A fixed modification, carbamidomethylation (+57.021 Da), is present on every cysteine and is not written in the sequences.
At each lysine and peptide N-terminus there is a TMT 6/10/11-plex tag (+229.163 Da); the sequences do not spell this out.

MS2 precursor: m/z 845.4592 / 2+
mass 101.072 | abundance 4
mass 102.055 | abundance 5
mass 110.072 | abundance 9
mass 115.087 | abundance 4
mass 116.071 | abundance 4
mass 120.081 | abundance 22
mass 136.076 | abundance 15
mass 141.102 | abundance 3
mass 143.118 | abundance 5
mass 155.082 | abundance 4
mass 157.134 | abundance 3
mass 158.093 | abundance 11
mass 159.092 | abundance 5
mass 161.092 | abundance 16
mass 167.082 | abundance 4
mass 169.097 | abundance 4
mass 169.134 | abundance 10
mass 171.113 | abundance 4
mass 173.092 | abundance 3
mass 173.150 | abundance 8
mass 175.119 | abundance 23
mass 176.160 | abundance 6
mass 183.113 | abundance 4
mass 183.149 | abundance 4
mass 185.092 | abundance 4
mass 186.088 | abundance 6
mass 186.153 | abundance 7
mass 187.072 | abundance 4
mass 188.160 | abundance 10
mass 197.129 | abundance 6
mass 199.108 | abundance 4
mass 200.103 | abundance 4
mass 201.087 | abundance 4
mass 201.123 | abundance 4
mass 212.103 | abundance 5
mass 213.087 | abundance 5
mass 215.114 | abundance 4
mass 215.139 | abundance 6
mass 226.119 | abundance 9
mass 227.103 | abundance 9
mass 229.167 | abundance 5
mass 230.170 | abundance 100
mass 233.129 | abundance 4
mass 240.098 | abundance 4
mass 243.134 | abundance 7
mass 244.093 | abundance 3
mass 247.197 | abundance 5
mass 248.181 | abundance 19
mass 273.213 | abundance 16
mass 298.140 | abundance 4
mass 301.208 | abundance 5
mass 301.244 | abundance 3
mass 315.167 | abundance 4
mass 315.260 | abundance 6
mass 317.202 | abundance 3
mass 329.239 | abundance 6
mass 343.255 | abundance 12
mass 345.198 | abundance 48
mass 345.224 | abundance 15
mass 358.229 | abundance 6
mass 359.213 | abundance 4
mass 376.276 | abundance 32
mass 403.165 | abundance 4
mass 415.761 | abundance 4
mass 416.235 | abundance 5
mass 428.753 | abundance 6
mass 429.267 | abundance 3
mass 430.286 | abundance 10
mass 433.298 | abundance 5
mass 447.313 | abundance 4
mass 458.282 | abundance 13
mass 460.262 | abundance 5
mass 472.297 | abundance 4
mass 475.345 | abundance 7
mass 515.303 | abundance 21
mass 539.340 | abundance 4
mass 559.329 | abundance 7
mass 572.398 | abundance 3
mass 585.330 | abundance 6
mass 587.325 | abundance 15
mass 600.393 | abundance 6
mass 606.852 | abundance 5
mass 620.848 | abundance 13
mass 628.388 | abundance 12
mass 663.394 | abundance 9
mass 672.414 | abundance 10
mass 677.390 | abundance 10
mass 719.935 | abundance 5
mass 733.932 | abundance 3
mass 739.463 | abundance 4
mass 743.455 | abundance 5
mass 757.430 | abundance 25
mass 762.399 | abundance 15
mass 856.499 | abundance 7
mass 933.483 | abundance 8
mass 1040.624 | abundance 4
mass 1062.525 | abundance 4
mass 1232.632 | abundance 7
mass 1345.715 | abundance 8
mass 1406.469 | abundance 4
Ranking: {"DLGLEVSCLELGR": "99%"}
Precursor mass error: +4.0 ppm; Intensity explained: 38%; Cleavages seen: 8 of 12; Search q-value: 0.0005; Residues the ladder does not order: S7-E10, L11-G12
Assigned peaks: y(1) +R 175.119, y(3) +LG 345.224, y(8) 933.483, y(9) +E 1062.525, y(11) +GL 1232.632, y(12) +L 1345.715, b(1) +D 345.198, b(2) +L 458.282, b(3) +G 515.303, b(4) +L 628.388, b(5) +E 757.430, b(6) +V 856.499, y(1)-NH3 158.093, y(2)-NH3 215.114, a(1) 317.202, a(2) 430.286, a(4) 600.393, internal CLE 403.165, immonium E 102.055, tag ion 230.170

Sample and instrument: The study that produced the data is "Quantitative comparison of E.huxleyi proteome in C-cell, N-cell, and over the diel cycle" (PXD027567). The sample was sourced from Emiliania huxleyi. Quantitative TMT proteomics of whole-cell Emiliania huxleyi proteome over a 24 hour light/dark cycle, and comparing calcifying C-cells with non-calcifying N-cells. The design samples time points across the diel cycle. The protease here was trypsin. Acquired on Q Exactive HF with HCD.